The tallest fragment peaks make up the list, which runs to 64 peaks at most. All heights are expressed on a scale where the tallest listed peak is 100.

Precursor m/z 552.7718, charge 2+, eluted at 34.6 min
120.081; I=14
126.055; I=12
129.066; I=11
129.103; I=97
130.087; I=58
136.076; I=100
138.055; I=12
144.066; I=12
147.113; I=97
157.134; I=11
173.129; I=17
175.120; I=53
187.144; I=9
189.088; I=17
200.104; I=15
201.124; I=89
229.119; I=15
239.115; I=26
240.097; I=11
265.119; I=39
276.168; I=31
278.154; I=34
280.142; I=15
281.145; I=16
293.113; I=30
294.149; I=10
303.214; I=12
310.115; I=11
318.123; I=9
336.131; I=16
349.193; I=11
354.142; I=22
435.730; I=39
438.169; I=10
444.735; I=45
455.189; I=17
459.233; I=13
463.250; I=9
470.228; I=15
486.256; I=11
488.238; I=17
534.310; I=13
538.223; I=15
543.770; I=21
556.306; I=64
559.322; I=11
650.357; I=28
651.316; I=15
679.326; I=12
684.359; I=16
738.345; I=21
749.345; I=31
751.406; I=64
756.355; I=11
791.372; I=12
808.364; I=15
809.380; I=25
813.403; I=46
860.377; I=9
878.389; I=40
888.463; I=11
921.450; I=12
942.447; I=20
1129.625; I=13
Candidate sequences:
  DTHTTISAMK	99%
Mods: none | Formula: C45H77N13O17S | Mass error: +0.8 ppm | Share of listed intensity explained: 41% | Cleavages seen: 6 of 9 | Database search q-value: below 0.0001 | Protein's organism: Bombyx mori
Peaks accounted for:
mz,ion
129.103,y1-H2O
130.087,y1-NH3
147.113,y1
189.088,a2
278.154,y2
336.131,b3-H2O
349.193,y3
354.142,b3
435.730,y8-H2O++
444.735,y8++
455.189,b4
486.256,y9-H2O++
538.223,b5-H2O
543.770,p-H2O++
650.357,y6
651.316,b6-H2O
738.345,b7-H2O
751.406,y7
756.355,b7
809.380,b8-H2O
888.463,y8

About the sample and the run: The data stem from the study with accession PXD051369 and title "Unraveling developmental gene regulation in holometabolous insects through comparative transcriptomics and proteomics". Species: Bombyx mori. Experimental condition: material: whole animal; time: pupa, day 3 post-pupation; stage: pupa. Proteins were cut into peptides with trypsin. Recorded with HCD fragmentation (instrument: Orbitrap Exploris 480).